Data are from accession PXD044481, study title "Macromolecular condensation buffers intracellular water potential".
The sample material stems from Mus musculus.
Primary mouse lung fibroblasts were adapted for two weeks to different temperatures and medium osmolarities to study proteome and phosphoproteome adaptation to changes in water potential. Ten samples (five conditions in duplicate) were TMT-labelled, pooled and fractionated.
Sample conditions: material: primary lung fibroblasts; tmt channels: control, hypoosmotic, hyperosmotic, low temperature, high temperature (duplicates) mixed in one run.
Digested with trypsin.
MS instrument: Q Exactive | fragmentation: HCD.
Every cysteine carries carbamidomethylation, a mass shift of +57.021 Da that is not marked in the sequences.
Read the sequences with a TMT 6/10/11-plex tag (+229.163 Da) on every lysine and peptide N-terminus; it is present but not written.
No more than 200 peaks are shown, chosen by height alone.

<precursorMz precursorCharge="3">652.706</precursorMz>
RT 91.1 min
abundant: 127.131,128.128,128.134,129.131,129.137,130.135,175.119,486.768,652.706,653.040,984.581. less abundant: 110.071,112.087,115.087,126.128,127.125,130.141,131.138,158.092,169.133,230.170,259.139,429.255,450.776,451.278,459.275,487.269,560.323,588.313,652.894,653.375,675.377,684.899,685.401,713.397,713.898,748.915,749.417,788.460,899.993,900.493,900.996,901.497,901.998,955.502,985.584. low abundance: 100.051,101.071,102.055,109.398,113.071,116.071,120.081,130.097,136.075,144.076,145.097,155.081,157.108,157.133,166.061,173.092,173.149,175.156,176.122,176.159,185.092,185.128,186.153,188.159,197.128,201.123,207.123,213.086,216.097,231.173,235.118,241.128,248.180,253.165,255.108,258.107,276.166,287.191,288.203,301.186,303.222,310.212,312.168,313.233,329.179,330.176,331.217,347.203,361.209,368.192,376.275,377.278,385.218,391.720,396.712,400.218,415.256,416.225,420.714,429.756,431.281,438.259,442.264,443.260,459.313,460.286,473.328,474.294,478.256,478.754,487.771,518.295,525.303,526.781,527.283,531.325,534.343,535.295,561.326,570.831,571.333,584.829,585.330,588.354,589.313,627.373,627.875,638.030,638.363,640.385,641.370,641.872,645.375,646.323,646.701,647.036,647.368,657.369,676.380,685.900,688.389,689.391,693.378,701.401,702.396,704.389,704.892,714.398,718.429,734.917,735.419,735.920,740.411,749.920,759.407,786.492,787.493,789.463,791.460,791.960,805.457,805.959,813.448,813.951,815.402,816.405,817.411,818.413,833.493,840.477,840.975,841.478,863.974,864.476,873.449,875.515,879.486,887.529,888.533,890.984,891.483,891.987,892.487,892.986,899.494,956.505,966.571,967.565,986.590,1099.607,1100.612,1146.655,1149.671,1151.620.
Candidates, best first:
1) TQELRDPVLSGAIATR, very high, 99%
Mods: only the fixed ones; Formula: C81[13C]4H147N24[15N]O27
Assigned peaks: 175.119 (y1+), 276.166 (y2+), 347.203 (y3+), 460.286 (y4+), 531.325 (y5+), 675.377 (y7+), 788.460 (y8+), 887.529 (y9+), 984.581 (y10+), 1099.607 (y11+), 813.448 (y15++), 331.217 (b1+), 459.275 (b2+), 588.313 (b3+), 701.401 (b4+), 429.255 (b5++), 486.768 (b6++), 535.295 (b7++), 584.829 (b8++), 641.370 (b9++), 713.397 (b11++), 748.915 (b12++), 805.457 (b13++), 157.108 (y1-H2O+), 158.092 (y1-NH3+), 259.139 (y2-NH3+), 330.176 (y3-NH3+), 443.260 (y4-NH3+), 657.369 (y7-H2O+), 966.571 (y10-H2O+), 840.477 (b5-NH3+), 955.502 (b6-NH3+), 478.256 (b6-NH3++), 526.781 (b7-NH3++), 1151.620 (b8-NH3+), 704.389 (b11-H2O++), 303.222 (a1+), 431.281 (a2+), 560.323 (a3+), 646.701 (parent-H2O+++), 647.036 (parent-NH3+++), 652.706 (parent+++), 145.097 (AT-CO internal), 155.081 (AT-H2O internal), 157.133 (AI-CO internal), 169.133 (PV-CO internal), 173.092 (AT internal), 185.092 (DP-CO internal), 185.128 (AI internal), 197.128 (PV internal), 201.123 (LS internal), 213.086 (DP internal), 216.097 (SGA internal), 258.107 (QE internal), 310.212 (PVL internal), 329.179 (LSGA internal), 385.218 (LRD internal), 525.303 (PVLSGA internal), 101.071 (immonium Q), 102.055 (immonium E), 112.087 (immonium R-NH3), 230.170 (whole tag), 126.128 (reporter), 127.125 (reporter), 127.131 (reporter), 128.128 (reporter), 128.134 (reporter), 129.131 (reporter), 129.137 (reporter), 130.135 (reporter), 130.141 (reporter), 131.138 (reporter), 176.122 (y1+ isotope), 231.173 (whole tag isotope), 429.756 (b5++ isotope), 478.754 (b6-NH3++ isotope), 487.269 (b6++ isotope), 487.771 (b6++ 2nd isotope), 527.283 (b7-NH3++ isotope), 561.326 (a3+ isotope), 585.330 (b8++ isotope), 589.313 (b3+ isotope), 641.872 (b9++ isotope), 647.368 (parent-NH3+++ isotope), 653.040 (parent+++ isotope), 653.375 (parent+++ 2nd isotope), 676.380 (y7+ isotope), 704.892 (b11-H2O++ isotope), 713.898 (b11++ isotope), 714.398 (b11++ 2nd isotope), 749.417 (b12++ isotope), 749.920 (b12++ 2nd isotope), 789.463 (y8+ isotope), 805.959 (b13++ isotope), 813.951 (y15++ isotope), 888.533 (y9+ isotope), 956.505 (b6-NH3+ isotope), 985.584 (y10+ isotope), 986.590 (y10+ 2nd isotope), 1100.612 (y11+ isotope)